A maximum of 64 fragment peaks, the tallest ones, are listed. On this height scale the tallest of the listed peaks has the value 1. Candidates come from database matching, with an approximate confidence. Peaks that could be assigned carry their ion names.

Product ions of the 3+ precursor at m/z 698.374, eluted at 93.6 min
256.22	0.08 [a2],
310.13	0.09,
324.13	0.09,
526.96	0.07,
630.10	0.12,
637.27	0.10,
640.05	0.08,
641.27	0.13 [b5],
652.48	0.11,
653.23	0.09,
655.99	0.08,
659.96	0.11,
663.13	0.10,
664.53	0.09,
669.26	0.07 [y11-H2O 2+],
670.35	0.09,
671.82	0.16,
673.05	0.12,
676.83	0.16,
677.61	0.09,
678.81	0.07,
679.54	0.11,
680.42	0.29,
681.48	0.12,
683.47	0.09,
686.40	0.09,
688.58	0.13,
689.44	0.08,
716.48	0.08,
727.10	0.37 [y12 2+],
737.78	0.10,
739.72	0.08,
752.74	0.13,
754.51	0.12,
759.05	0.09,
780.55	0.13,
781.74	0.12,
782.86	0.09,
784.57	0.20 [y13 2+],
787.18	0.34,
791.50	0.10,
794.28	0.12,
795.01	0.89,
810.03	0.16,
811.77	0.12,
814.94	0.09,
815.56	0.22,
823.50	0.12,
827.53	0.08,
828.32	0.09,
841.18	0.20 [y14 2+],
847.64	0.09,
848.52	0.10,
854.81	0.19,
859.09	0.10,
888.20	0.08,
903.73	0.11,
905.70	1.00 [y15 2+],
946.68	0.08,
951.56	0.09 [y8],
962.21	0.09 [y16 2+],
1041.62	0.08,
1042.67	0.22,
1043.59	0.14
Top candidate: [Carbamidomethyl]-LLEIDPYLKPFAADFQR (75%); another sequence or form (25%)
Observed mass: 2092.100 Da

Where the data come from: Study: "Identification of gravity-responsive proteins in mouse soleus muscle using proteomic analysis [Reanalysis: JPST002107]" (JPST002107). The sample under study is from Mus musculus. Sample details: strain: C57BL/6J; material: soleus muscle; treatment: hypergravity. Cleavage enzyme: trypsin. Note that the instrument was LTQ Orbitrap Elite. Fragment m/z values are accurate only to about 0.5.